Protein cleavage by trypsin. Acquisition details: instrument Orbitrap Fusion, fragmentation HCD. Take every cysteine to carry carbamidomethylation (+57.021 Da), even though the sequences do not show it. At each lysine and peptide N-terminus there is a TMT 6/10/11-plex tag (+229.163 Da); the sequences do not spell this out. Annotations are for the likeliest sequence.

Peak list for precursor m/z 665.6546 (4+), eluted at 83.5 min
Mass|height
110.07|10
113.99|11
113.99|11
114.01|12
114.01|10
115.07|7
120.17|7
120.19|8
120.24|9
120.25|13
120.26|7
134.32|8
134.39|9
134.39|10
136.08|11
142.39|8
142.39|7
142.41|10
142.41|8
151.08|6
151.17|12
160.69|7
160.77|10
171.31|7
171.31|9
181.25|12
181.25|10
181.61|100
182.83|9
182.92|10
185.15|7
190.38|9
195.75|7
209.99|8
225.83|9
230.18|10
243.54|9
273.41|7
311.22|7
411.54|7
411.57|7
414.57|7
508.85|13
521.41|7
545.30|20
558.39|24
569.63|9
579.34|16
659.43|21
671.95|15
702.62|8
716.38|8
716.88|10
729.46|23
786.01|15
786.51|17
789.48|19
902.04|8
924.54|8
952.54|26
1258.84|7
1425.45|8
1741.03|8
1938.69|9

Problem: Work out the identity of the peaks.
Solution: 110.07 = imm(H); 136.08 = imm(Y); 508.85 = y5++; 545.30 = b7++; 558.39 = y6++; 579.34 = b3; 659.43 = y4; 671.95 = y8++; 716.38 = b10++; 716.88 = b10++ M+1; 729.46 = y9++; 786.01 = y10++; 786.51 = y10++ M+1; 789.48 = b5; 924.54 = a6; 952.54 = b6

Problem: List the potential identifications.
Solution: VSYPIYHIDNIVKPVSK (confidence 0.99)

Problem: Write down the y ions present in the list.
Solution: y4, y5, y6, y8, y9 and y10.

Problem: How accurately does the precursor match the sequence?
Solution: Taking 665.6502 as the calculated m/z, the error equals +6.6 ppm.